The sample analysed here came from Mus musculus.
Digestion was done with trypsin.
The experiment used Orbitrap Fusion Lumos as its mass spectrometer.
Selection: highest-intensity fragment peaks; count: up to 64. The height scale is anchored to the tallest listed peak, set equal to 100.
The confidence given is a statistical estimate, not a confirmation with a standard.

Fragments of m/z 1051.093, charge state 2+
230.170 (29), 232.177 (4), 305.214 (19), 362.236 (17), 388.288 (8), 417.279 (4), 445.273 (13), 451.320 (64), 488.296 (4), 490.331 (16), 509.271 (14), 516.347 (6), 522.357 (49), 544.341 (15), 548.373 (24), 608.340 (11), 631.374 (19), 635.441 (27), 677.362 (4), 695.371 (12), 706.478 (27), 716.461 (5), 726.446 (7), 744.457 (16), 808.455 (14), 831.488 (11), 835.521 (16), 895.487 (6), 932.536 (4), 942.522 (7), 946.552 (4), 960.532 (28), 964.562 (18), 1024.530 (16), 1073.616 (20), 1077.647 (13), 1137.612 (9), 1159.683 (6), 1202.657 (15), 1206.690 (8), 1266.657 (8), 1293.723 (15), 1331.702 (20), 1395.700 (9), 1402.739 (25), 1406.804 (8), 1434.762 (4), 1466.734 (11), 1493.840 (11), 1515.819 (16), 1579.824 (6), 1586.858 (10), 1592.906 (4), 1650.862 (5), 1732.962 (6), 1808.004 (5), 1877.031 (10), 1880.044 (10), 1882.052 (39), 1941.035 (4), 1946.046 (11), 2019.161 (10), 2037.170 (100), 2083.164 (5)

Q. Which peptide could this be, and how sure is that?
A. [+304.2071]-GM[+15.9949]VSLSEIEEALAK[+304.2071], 0.99

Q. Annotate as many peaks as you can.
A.
| m/z | ion |
|---|---|
| 305.214 | intact tag |
| 362.236 | b1 |
| 445.273 | b2-CH4SO |
| 451.320 | y1 |
| 509.271 | b2 |
| 522.357 | y2 |
| 544.341 | b3-CH4SO |
| 608.340 | b3 |
| 631.374 | b4-CH4SO |
| 635.441 | y3 |
| 677.362 | b4-H2O |
| 695.371 | b4 |
| 706.478 | y4 |
| 744.457 | b5-CH4SO |
| 808.455 | b5 |
| 831.488 | b6-CH4SO |
| 835.521 | y5 |
| 895.487 | b6 |
| 946.552 | y6-H2O |
| 960.532 | b7-CH4SO |
| 964.562 | y6 |
| 1024.530 | b7 |
| 1073.616 | b8-CH4SO |
| 1077.647 | y7 |
| 1137.612 | b8 |
| 1202.657 | b9-CH4SO |
| 1206.690 | y8 |
| 1266.657 | b9 |
| 1293.723 | y9 |
| 1331.702 | b10-CH4SO |
| 1395.700 | b10 |
| 1402.739 | b11-CH4SO |
| 1406.804 | y10 |
| 1466.734 | b11 |
| 1493.840 | y11 |
| 1515.819 | b12-CH4SO |
| 1579.824 | b12 |
| 1586.858 | b13-CH4SO |
| 1592.906 | y12 |
| 1650.862 | b13 |

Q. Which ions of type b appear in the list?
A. b1, b2, b3, b4, b5, b6, b7, b8, b9, b10, b11, b12 and b13.